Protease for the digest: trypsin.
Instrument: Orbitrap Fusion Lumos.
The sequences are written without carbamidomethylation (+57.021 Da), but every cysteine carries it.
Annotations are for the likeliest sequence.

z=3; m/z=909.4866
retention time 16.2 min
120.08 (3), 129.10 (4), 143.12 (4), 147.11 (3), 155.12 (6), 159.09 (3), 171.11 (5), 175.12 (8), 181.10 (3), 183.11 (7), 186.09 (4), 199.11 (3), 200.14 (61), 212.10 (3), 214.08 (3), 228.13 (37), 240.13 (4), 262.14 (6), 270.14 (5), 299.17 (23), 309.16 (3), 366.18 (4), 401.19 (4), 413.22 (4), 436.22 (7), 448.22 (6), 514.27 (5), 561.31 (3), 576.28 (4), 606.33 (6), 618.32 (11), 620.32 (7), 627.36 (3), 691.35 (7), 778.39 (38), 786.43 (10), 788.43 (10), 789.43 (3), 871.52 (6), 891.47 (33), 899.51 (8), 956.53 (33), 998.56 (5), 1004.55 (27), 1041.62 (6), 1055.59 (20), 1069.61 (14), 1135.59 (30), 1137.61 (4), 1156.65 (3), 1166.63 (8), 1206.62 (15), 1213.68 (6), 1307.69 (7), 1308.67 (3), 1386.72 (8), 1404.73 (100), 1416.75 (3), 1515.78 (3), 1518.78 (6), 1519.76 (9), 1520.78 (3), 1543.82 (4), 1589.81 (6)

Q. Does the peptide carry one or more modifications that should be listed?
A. None.

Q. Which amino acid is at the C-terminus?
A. That is lysine (K).

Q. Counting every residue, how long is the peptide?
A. A total of 26 residues.

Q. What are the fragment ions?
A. 120.08 Imm-F, 129.10 y1-H2O, 147.11 y1, 159.09 Imm-W, 228.13 int. GLG, 262.14 y2, 299.17 int. QGL, 448.22 y3, 561.31 y4, 618.32 y5, 786.43 b7, 788.43 y7, 871.52 a8, 899.51 b8, 956.53 b9, 998.56 y9, 1041.62 a10, 1055.59 y10, 1069.61 b10, 1135.59 y22-H2O(2+), 1156.65 b11, 1166.63 y11-NH3, 1213.68 b12, 1543.82 b15

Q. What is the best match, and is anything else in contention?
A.
1) RPQGLSFLGLSGCAVQGPLGLGLWDK [near certain]